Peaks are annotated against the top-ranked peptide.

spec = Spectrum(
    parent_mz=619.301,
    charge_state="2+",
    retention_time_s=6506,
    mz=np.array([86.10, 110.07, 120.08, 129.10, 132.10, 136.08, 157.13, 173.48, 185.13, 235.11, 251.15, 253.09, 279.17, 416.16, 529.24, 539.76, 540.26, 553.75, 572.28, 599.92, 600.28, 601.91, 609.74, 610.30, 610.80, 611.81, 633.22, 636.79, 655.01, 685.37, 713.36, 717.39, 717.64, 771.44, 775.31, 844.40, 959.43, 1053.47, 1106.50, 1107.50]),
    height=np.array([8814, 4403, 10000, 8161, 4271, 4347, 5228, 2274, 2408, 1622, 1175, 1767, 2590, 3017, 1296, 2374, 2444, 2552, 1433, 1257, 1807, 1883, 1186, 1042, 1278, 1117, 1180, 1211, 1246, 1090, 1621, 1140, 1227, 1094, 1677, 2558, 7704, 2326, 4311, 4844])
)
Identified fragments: 132.10 -> y1, 279.17 -> y2, 1053.47 -> y8, 185.13 -> b2, 600.28 -> b5, 713.36 -> b6, 844.40 -> b7, 959.43 -> b8, 1106.50 -> b9, 553.75 -> b9^2, 157.13 -> a2, 572.28 -> a5, 685.37 -> a6, 610.30 -> precursor-18^2, 251.15 -> internal HL, 253.09 -> internal DH, 416.16 -> internal YDH, 529.24 -> internal LYDH, 86.10 -> imm. L/I, 110.07 -> imm. H, 120.08 -> imm. F, 136.08 -> imm. Y, 610.80 -> precursor-18^2 13C, 1107.50 -> b9 13C
Putative peptide: ALYDHLMDFL
Conf.: very strong, 99%
Next best: none
Molecular formula: C58H84N12O16S
Bonds covered: 6 of 9
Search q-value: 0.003
Protein match: Complement component 1 Q subcomponent-binding protein, mitochondrial (C1QBP, Q07021)
Neutral mass: 1236.587 Da

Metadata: Sampled organism(s): Homo sapiens. Experimental condition: run type: fraction series; strain: SK-N-MC expressing HLA-A*02:01; material: cells; health: Ewing sarcoma; treatment: interferon gamma; dose: 100 IU/mL; time: 24 h; extract: HLA class I peptides (bb7.2 immunoprecipitation); fraction: 5. Protease digestion: not performed. The instrument in this experiment was Orbitrap Fusion; ions were fragmented by HCD.